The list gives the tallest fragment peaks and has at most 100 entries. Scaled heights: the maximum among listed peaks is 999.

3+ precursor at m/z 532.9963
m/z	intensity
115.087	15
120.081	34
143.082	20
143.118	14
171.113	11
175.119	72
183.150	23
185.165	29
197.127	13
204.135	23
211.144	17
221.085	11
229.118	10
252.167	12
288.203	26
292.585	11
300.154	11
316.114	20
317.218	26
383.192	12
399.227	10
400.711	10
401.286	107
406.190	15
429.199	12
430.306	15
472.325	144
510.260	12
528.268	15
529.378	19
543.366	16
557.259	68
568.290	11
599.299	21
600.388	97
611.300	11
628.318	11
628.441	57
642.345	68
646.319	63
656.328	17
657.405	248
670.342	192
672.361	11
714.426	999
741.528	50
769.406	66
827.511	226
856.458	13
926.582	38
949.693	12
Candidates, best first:
#1 LFEANAPLIVVLLGK | highly likely
Precursor mass error: +1.3 ppm
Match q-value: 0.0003
Protein: Uracil-DNA glycosylase (ung, A0AAW9KDP6)
Location: 165-179
Species: Helicobacter pylori
What each peak is: [(646.319, "b6"), (628.441, "y6"), (741.528, "y7"), (120.081, "F immonium"), (317.218, "y3"), (204.135, "y2"), (529.378, "y5"), (430.306, "y4"), (856.458, "b8"), (628.318, "b6-H2O")]

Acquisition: Experimental condition: organism: Helicobacter pylori. enzyme=trypsin.